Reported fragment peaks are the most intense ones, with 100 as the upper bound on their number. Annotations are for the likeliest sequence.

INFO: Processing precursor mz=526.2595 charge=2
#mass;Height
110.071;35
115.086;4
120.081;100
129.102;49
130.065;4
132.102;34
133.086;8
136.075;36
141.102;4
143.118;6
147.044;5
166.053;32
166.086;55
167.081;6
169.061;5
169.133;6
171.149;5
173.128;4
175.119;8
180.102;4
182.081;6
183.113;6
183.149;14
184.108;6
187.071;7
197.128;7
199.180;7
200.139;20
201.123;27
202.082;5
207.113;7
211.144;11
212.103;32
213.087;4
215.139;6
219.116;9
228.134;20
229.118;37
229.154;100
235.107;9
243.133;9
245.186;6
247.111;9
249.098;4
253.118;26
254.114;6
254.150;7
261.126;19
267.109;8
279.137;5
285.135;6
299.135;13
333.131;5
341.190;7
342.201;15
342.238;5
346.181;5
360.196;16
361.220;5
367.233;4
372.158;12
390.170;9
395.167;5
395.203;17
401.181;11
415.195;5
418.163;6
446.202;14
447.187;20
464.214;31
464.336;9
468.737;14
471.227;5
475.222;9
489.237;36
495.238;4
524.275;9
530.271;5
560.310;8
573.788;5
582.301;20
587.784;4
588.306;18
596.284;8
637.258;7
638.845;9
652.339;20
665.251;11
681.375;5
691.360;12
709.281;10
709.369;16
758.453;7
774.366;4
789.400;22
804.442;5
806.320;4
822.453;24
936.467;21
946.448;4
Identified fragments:
- y1 +F, 166.086
- y2 +S, 253.118
- y4 +PN, 464.214
- b2 +VE, 229.118
- b3 +I, 342.201
- b4 +M(+15.99), 489.237
- b5 +V, 588.306
- y2-H2O, 235.107
- y4-H2O, 446.202
- y4-NH3, 447.187
- b4-H2O, 471.227
- a2, 201.123
- a5, 560.310
- int. PNS, 299.135
- int. IM(+15.99)V, 360.196
- int. EIM(+15.99)-H2O, 372.158
- int. EIM(+15.99), 390.170
- imm(F), 120.081
Call: VEIM(+15.99)VPNSF (near certain, 99%)
PTMs: oxidation on M4
Elemental formula: C47H74N10O15S
Explained intensity: 32%
Cleavages seen: 6 of 8
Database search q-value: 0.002
Protein: Integrin alpha-4 (ITGA4, P13612)
Residues: 824-832
Organism: Homo sapiens
Measured neutral mass: 1050.504 Da
Order not shown by the fragments: V1-E2, P6-N7

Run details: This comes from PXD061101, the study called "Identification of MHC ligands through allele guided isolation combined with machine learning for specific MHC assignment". Taxonomy: Homo sapiens. Sample details: strain: LP-1; material: cell line MHC class I immunopeptides; extract: 50% acetonitrile C18 elution. No digest: the peptides were measured without adding a protease. Acquired on Q Exactive with HCD.